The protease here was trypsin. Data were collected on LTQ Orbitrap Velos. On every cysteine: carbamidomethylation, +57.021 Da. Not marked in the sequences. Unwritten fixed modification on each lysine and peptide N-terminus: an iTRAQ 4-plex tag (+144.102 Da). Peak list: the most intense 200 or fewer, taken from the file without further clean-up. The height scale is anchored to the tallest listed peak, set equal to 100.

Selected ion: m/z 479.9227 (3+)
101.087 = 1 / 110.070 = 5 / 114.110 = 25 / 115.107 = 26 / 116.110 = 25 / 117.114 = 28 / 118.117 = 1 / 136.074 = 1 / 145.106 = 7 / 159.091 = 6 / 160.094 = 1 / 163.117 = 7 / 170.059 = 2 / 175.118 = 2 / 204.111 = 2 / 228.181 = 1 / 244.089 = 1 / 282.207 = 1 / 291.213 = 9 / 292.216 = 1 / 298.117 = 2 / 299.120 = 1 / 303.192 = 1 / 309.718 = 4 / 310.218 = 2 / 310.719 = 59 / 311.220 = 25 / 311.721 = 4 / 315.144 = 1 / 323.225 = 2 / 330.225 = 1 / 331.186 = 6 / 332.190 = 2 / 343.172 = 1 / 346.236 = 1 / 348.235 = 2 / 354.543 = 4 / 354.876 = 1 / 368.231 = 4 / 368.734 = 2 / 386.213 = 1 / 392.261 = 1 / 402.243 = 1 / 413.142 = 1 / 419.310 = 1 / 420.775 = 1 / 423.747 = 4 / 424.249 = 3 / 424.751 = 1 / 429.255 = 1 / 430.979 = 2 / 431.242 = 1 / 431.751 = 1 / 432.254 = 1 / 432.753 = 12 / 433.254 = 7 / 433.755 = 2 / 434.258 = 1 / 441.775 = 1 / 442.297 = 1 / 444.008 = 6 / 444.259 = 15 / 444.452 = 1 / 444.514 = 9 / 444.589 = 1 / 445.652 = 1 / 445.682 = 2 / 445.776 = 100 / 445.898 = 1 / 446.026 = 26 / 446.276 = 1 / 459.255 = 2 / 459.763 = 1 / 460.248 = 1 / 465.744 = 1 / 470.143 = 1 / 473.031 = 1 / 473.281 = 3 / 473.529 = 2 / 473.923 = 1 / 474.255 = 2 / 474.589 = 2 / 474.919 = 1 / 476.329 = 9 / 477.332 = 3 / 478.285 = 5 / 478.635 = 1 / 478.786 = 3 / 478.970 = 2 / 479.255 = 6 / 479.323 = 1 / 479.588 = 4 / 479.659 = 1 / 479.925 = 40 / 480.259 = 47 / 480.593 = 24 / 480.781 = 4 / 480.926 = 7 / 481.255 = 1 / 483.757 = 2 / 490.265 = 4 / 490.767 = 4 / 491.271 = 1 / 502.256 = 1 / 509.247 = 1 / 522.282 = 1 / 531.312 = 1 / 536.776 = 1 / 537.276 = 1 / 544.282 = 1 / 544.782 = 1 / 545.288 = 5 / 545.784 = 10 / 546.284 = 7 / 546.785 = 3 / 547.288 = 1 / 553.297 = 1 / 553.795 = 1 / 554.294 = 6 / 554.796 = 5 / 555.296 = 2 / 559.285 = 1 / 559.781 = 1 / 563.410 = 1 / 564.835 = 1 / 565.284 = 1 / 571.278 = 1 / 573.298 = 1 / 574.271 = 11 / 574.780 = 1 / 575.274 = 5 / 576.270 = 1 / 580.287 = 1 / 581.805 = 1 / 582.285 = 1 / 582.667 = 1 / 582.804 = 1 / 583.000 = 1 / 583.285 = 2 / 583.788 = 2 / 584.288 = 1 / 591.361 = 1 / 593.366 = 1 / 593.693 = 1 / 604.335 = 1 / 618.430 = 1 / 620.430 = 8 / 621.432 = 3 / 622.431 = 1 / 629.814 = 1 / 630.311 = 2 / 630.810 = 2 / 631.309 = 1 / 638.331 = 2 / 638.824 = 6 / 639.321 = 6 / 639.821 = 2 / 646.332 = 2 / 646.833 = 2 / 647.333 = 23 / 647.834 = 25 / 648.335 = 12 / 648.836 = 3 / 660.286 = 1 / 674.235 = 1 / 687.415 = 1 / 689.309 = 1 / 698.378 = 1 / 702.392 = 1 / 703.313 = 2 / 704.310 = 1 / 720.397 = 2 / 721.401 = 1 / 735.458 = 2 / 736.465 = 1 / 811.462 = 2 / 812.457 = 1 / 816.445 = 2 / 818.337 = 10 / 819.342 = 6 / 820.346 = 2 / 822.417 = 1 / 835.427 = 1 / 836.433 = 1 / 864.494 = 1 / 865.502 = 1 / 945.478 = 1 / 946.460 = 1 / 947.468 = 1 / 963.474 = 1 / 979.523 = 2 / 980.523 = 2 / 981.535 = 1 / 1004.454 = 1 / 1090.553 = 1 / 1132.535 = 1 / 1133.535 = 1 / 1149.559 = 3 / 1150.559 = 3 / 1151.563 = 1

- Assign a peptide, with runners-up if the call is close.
  WQDEDGKK
Confidence: 0.90
Also possible: none close

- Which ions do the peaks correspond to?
  291.213 = y1 +K | 563.410 = y2 +K | 282.207 = y2²⁺ | 620.430 = y3 +G | 310.719 = y3²⁺ | 735.458 = y4 +D | 368.231 = y4²⁺ | 864.494 = y5 +E | 432.753 = y5²⁺ | 979.523 = y6 +D | 490.265 = y6²⁺ | 554.294 = y7²⁺ +Q | 331.186 = b1 +W | 574.271 = b3 +QD | 703.313 = b4 +E | 818.337 = b5 +D | 423.747 = y5-H2O²⁺ | 1090.553 = y7-NH3 | 545.288 = y7-H2O²⁺ | 545.784 = y7-NH3²⁺ | 303.192 = a1 | 473.923 = p-H2O³⁺ | 479.925 = p³⁺ | 159.091 = imm W | 114.110 = reporter ion | 115.107 = reporter ion | 116.110 = reporter ion | 117.114 = reporter ion | 118.117 = reporter ion isotope | 160.094 = imm W isotope | 292.216 = y1 isotope | 311.220 = y3²⁺ isotope | 311.721 = y3²⁺ 2nd isotope | 332.190 = b1 isotope | 368.734 = y4²⁺ isotope | 424.249 = y5-H2O²⁺ isotope | 424.751 = y5-H2O²⁺ 2nd isotope | 433.254 = y5²⁺ isotope | 433.755 = y5²⁺ 2nd isotope | 434.258 = y5²⁺ 3rd isotope | 474.255 = p-H2O³⁺ isotope | 474.589 = p-H2O³⁺ 2nd isotope | 474.919 = p-H2O³⁺ 3rd isotope | 480.259 = p³⁺ isotope | 480.593 = p³⁺ 2nd isotope | 480.926 = p³⁺ 3rd isotope | 490.767 = y6²⁺ isotope | 491.271 = y6²⁺ 2nd isotope | 546.284 = y7-NH3²⁺ isotope | 546.785 = y7-NH3²⁺ 2nd isotope | 547.288 = y7-NH3²⁺ 3rd isotope | 554.796 = y7²⁺ isotope | 555.296 = y7²⁺ 2nd isotope | 575.274 = b3 isotope | 621.432 = y3 isotope | 622.431 = y3 2nd isotope | 736.465 = y4 isotope | 819.342 = b5 isotope | 820.346 = b5 2nd isotope | 865.502 = y5 isotope | 980.523 = y6 isotope

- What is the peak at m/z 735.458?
  The peak at m/z 735.458 is assigned to y4, which represents the last 4 residues (DGKK), charge 1+.

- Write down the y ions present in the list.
  y1, y2, y3, y4, y5, y6 and y7.

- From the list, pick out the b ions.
  b1, b3, b4 and b5.

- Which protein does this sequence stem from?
  Large ribosomal subunit protein uL3 (RPL3, P39023), residues 137 to 144.